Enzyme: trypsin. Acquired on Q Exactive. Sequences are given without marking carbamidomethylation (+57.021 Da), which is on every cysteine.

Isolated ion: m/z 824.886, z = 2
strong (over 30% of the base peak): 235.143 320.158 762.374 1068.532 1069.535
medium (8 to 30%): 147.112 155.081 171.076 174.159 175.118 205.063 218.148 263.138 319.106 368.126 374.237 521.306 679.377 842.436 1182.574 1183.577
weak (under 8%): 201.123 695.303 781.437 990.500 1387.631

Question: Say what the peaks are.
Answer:
147.112,y1
201.123,y2-NH3
205.063,int GM[Oxidation]
218.148,y2
235.143,a2
263.138,b2
319.106,int GM[Oxidation]N
320.158,b3
368.126,int YGM[Oxidation]
374.237,y4
521.306,y5
679.377,y7
695.303,int PEYGTF
842.436,y8
1068.532,y10
1069.535,y10 iso1
1182.574,y11
1183.577,y11 iso1

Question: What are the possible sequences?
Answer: VYGM[Oxidation]NPEYGTFGVAK (99%)

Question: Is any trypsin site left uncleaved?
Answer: None.